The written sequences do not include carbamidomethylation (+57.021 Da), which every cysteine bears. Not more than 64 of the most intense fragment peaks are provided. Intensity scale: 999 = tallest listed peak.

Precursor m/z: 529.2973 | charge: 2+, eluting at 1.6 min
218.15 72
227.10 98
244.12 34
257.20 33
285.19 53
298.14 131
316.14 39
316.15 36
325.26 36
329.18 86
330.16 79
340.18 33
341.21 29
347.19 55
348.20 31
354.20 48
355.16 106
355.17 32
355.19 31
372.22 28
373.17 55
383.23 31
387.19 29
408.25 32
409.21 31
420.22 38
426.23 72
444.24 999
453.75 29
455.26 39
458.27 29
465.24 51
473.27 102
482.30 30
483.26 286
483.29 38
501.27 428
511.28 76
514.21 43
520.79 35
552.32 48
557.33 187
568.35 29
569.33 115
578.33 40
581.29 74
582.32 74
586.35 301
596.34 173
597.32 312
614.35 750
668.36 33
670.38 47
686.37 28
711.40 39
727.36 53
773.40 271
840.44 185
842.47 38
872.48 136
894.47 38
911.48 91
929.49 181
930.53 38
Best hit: KGVSEIPEAK [0.99]
Mods: none | Molecular formula: C46H80N12O16 | Error: -1.4 ppm | Explained intensity: 78% | Bond coverage: 9 of 9 | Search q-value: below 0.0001 | Measured neutral mass: 1056.580 Da | Order not fixed by the main ion series: none
Annotation:
218.15 72 y2
227.10 98 int. PE
244.12 34 unassigned
257.20 33 a3
285.19 53 b3
298.14 131 int. PEA
316.14 39 unassigned
316.15 36 int. VSE
325.26 36 unassigned
329.18 86 y3-18
330.16 79 y3-17
340.18 33 unassigned
341.21 29 unassigned
347.19 55 y3
348.20 31 unassigned
354.20 48 unassigned
355.16 106 unassigned
355.17 32 unassigned
355.19 31 b4-17
372.22 28 b4
373.17 55 int. GVSE
383.23 31 unassigned
387.19 29 unassigned
408.25 32 unassigned
409.21 31 unassigned
420.22 38 unassigned
426.23 72 y4-18
444.24 999 y4
453.75 29 unassigned
455.26 39 unassigned
458.27 29 unassigned
465.24 51 unassigned
473.27 102 a5
482.30 30 unassigned
483.26 286 b5-18
483.29 38 unassigned
501.27 428 b5
511.28 76 unassigned
514.21 43 unassigned
520.79 35 precursor-17^2+
552.32 48 unassigned
557.33 187 y5
568.35 29 unassigned
569.33 115 unassigned
578.33 40 unassigned
581.29 74 unassigned
582.32 74 unassigned
586.35 301 a6
596.34 173 b6-18
597.32 312 b6-17
614.35 750 b6
668.36 33 y6-18
670.38 47 unassigned
686.37 28 y6
711.40 39 b7
727.36 53 unassigned
773.40 271 y7
840.44 185 b8
842.47 38 unassigned
872.48 136 y8
894.47 38 unassigned
911.48 91 b9
929.49 181 y9
930.53 38 unassigned

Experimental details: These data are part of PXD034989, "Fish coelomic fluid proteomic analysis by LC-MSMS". Protease for the digest: trypsin. The experiment used timsTOF Pro as its mass spectrometer.